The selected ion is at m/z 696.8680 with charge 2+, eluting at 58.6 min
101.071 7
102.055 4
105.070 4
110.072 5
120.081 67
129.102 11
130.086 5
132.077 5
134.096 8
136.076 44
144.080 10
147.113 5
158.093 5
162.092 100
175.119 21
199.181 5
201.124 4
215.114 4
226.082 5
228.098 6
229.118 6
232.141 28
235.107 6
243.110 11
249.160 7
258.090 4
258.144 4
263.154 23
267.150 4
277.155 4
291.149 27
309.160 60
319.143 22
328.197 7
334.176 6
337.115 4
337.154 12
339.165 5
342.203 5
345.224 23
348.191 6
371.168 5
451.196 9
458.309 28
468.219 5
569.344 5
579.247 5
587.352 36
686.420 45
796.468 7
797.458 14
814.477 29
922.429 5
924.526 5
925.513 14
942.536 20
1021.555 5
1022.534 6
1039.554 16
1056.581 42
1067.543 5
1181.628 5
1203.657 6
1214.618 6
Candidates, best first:
- (ac)-FFNQQVEILGR (99%)
Modifications: acetylation on the N-terminus
Molecular formula: C64H97N17O18
Error: +1.2 ppm
Matched intensity: 72%
Cleavages seen: 10 of 10
From protein: Zona pellucida-binding protein 1 (ZPBP, Q9BS86)
Peak assignments:
101.071 7 Imm-Q
102.055 4 Imm-E
105.070 4 unknown
110.072 5 unknown
120.081 67 Imm-F
129.102 11 unknown
130.086 5 unknown
132.077 5 unknown
134.096 8 unknown
136.076 44 unknown
144.080 10 unknown
147.113 5 unknown
158.093 5 y(1)-NH3
162.092 100 a(1)
175.119 21 y(1)
199.181 5 unknown
201.124 4 internal-VE-CO
215.114 4 y(2)-NH3
226.082 5 unknown
228.098 6 unknown
229.118 6 internal-VE
232.141 28 y(2)
235.107 6 unknown
243.110 11 internal-NQ
249.160 7 unknown
258.090 4 unknown
258.144 4 unknown
263.154 23 unknown
267.150 4 unknown
277.155 4 unknown
291.149 27 unknown
309.160 60 a(2)
319.143 22 b(2)-H2O
328.197 7 y(3)-NH3
334.176 6 unknown
337.115 4 unknown
337.154 12 b(2)
339.165 5 unknown
342.203 5 internal-VEI
345.224 23 y(3)
348.191 6 unknown
371.168 5 internal-NQQ
451.196 9 b(3)
458.309 28 y(4)
468.219 5 unknown
569.344 5 y(5)-H2O
579.247 5 unknown
587.352 36 y(5)
686.420 45 y(6)
796.468 7 y(7)-H2O
797.458 14 y(7)-NH3
814.477 29 y(7)
922.429 5 unknown
924.526 5 y(8)-H2O
925.513 14 y(8)-NH3
942.536 20 y(8)
1021.555 5 unknown
1022.534 6 unknown
1039.554 16 y(9)-NH3
1056.581 42 y(9)
1067.543 5 unknown
1181.628 5 unknown
1203.657 6 y(10)
1214.618 6 unknown

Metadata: Species of origin: Homo sapiens. Conditions of this sample: material: ejaculated spermatozoa. Proteins were cut into peptides with trypsin. Ion dissociation was performed by HCD.